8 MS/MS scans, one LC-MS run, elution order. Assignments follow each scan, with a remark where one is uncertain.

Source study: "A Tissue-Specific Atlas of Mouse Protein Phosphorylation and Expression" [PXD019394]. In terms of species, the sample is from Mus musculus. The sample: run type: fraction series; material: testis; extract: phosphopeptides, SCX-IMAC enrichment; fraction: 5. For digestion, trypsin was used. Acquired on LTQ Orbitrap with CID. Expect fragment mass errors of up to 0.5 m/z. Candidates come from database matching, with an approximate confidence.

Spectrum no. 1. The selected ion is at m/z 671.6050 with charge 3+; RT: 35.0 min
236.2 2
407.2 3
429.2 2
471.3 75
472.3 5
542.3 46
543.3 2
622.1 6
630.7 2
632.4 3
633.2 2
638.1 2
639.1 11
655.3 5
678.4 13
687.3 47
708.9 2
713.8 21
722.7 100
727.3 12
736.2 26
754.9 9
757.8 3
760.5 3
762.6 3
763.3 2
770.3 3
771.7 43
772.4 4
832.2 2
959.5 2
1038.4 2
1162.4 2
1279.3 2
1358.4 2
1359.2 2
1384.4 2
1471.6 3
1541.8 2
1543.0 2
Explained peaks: 471.3 (y4), 236.2 (y4^2+), 542.3 (y5 +A), 655.3 (y6 +I), 770.3 (y7 +D), 754.9 (y13^2+), 832.2 (b7), 622.1 (b10^2+ +S(ph)DE), 1358.4 (b11 +D), 1471.6 (b12 +I), 736.2 (b12^2+), 771.7 (b13^2+ +A), 407.2 (b4-H3PO4), 630.7 (b11-H3PO4^2+), 687.3 (b12-H3PO4^2+), 727.3 (b12-H2O^2+), 722.7 (b13-H3PO4^2+), 639.1 (parent-H3PO4^3+), 472.3 (y4 13C), 543.3 (y5 13C), 1359.2 (b11 13C)
Peptide: HS(ph)SLPTES(ph)DEDIAPAQR [45%]; HSS(ph)LPTES(ph)DEDIAPAQR [30%]; HS(ph)SLPT(ph)ESDEDIAPAQR [5%]

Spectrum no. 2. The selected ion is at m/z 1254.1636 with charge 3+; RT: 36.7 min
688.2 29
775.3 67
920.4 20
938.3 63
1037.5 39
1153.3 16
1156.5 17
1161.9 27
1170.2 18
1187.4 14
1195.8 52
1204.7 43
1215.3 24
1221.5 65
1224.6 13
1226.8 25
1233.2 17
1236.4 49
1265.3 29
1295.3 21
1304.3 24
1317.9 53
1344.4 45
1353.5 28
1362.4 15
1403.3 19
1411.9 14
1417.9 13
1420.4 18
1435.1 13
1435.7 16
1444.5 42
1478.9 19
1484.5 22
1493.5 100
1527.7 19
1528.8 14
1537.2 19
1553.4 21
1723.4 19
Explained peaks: 688.2 (y7), 775.3 (y8 +S), 938.3 (y9 +Y), 1037.5 (y10 +V), 1195.8 (y12 +SA), 1161.9 (y21^2+), 1226.8 (y22^2+ +E), 1362.4 (b22^2+), 1411.9 (b23^2+ +V), 1493.5 (b24^2+ +Y), 1537.2 (b25^2+ +S), 920.4 (y9-H2O), 1435.7 (y14-NH3), 1420.4 (b11-H2O), 1317.9 (b21-H2O^2+), 1353.5 (b22-H2O^2+), 1444.5 (b24-H3PO4^2+), 1484.5 (b24-H2O^2+), 1553.4 (y15 or y28-H3PO4^2+), 1723.4 (y30^2+ or b30-H3PO4^2+), 1221.5 (parent-H3PO4^3+)
Peptide: EWKNNPES(ph)DEETNT(ph)DEETEQSAVYSPSANTAK [25%]; EWKNNPES(ph)DEET(ph)NTDEETEQSAVYSPSANTAK [20%]; EWKNNPES(ph)DEETNTDEET(ph)EQSAVYSPSANTAK [20%]; EWKNNPESDEET(ph)NT(ph)DEETEQSAVYSPSANTAK [5%]

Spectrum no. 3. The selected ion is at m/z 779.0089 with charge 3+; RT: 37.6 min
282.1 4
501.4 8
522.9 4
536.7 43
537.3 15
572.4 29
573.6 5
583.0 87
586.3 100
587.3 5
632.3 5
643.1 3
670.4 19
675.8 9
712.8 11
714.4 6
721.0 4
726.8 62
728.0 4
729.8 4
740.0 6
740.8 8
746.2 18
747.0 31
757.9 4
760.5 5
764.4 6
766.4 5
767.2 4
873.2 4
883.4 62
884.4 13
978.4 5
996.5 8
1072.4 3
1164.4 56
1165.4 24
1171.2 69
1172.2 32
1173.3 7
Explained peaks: 883.4 (y8), 996.5 (y9 +I), 1164.4 (y11 +PA), 583.0 (y11^2+), 632.3 (y12^2+ +V), 757.9 (b5), 873.2 (b6 +D), 501.4 (b7^2+ +Q), 1072.4 (b8 +A), 536.7 (b8^2+), 1171.2 (b9 +V), 670.4 (b11^2+ +PA), 726.8 (b12^2+ +I), 978.4 (y9-H2O), 740.0 (b5-H2O), 537.3 (b9-H3PO4^2+), 766.4 (b13-H2O^2+), 746.2 (parent-H3PO4^3+), 884.4 (y8 13C), 1165.4 (y11 13C), 1172.2 (b9 13C)
Peptide: (pyro)-QRRS(ph)S(ph)DQAVPAIPTSNSYSK [90%]
Mass error: +0.3 ppm

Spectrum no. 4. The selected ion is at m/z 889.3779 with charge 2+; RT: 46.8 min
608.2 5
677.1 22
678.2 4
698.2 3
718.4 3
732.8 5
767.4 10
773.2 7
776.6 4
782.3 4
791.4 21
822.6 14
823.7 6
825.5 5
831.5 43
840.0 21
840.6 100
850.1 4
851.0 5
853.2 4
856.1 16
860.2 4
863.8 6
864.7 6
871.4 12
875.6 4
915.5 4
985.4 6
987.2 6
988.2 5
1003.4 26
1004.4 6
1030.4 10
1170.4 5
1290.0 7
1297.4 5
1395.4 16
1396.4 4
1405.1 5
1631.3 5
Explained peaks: 791.4 (y7), 1003.4 (y9 +PD), 1170.4 (y10 +S(ph)), 1395.4 (y12 +PQ), 698.2 (y12^2+), 608.2 (b5), 987.2 (b8 +S(ph)PD), 985.4 (y9-H2O), 1297.4 (y12-H3PO4), 732.8 (y13-H3PO4^2+), 677.1 (b6-H3PO4), 767.4 (b14-H3PO4^2+), 840.6 (parent-H3PO4^2+), 678.2 (b6-H3PO4 13C), 988.2 (b8 13C), 1004.4 (y9 13C), 1396.4 (y12 13C)
Peptide: KSS(ph)PQS(ph)PDTAMDLLK [95%]
Mass error: +0.3 ppm

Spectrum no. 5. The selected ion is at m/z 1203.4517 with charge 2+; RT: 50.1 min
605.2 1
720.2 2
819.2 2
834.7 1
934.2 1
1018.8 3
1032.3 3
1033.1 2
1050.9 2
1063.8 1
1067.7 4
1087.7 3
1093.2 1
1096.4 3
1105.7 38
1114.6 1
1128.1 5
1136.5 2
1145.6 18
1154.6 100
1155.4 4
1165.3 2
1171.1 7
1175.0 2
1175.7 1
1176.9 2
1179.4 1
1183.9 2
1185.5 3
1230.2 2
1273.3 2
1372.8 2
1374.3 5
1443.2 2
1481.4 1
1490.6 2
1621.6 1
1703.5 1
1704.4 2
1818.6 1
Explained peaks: 1374.3 (y11), 1050.9 (y17^2+), 1032.3 (b9), 1443.2 (b12 +S(ph)ED), 1490.6 (y13-H3PO4), 1067.7 (y18-H3PO4^2+), 605.2 (b6-H3PO4), 720.2 (b7-H3PO4), 819.2 (b8-H3PO4), 934.2 (b9-H3PO4), 1230.2 (b11-H3PO4), 1171.1 (a10), 1154.6 (parent-H3PO4^2+)
Peptide: SSMS(ph)DDDVDS(ph)EDELKMMIAK [70%]; SS(ph)MSDDDVDS(ph)EDELKMMIAK [10%]; S(ph)SMSDDDVDS(ph)EDELKMMIAK [10%]

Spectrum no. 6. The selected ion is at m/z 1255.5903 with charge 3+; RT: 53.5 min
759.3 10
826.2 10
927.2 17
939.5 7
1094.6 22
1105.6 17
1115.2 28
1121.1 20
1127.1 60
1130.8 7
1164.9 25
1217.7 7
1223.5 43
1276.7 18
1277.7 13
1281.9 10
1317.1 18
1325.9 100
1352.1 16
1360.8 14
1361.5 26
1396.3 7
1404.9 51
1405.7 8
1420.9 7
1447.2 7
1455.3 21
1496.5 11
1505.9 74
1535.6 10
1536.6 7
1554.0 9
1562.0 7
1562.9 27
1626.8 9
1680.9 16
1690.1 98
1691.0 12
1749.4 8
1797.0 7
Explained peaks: 826.2 (y8), 927.2 (y9 +T), 1535.6 (y15), 1749.4 (y17 +VD), 1325.9 (y27^2+), 1361.5 (y28^2+ +A), 1404.9 (y29^2+ +S), 1455.3 (y30^2+ +T), 1505.9 (y31^2+ +T), 1562.0 (y32^2+ +L), 1094.6 (y34^3+ +SA), 1690.1 (y35^2+ +P), 1127.1 (y35^3+), 1352.1 (y28-H2O^2+), 1496.5 (y31-H2O^2+), 1680.9 (y35-H2O^2+), 939.5 (b10-H2O), 1276.7 (y27-H3PO4^2+ or y26^2+), 1317.1 (y27-NH3^2+ or y27-H2O^2+), 1536.6 (y15 13C)
Peptide: SSVLPSALTTSAPSSAVSVVSSVDPTHASDTGGES(ph)PGSR [75%]; SSVLPSALTTSAPSSAVSVVSSVDPTHASDTGGESPGS(ph)R [10%]

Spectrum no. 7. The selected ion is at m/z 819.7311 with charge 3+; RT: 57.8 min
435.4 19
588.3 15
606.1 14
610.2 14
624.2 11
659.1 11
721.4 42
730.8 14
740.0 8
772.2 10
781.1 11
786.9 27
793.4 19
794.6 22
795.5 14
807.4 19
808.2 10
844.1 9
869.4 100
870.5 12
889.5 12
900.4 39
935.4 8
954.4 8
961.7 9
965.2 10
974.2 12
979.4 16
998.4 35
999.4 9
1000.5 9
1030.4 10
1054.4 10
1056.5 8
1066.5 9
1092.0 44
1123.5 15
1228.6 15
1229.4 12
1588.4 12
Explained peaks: 588.3 (y6), 869.4 (y9 +PLA), 435.4 (y9^2+), 998.4 (y10 +E), 1228.6 (y12 +TE), 740.0 (y14^2+ +SY), 624.2 (b5), 979.4 (b8 +QNL), 1066.5 (b9 +S), 794.6 (b13^2+), 900.4 (b15^2+ +PL), 935.4 (b16^2+ +A), 1056.5 (b18^2+ +EI), 1092.0 (b19^2+ +A), 606.1 (b5-H2O), 721.4 (b12-H2O^2+), 870.5 (y9 13C), 999.4 (y10 13C)
Peptide: EFFAEQNLSYTEEPLAEIAGAK [90%]
Mass error: -1.3 ppm

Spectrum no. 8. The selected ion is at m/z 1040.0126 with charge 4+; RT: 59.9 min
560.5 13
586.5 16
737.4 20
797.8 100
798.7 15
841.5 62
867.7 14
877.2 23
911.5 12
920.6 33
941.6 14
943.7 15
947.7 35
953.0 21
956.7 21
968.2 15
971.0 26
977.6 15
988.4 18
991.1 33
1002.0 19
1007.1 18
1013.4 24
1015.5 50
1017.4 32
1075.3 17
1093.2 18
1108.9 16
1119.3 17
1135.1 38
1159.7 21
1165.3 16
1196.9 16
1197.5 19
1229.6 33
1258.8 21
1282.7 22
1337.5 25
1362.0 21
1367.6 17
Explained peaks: 586.5 (y9^2+), 797.8 (y13^2+), 841.5 (y14^2+ +S), 920.6 (y16^2+ +SA), 971.0 (y17^2+ +T), 947.7 (y25^3+), 737.4 (b8), 988.4 (b20^2+), 1159.7 (b23^2+ +LQT), 1229.6 (b25-H2O^2+), 1108.9 (b22^2+ or y30^3+), 1015.5 (parent-H3PO4^4+)
Peptide: LAEAPSPAPTPSPTPLEDFGLQTSASPGRLS(ph)PDFVEELR [90%]
Mass error: +4.1 ppm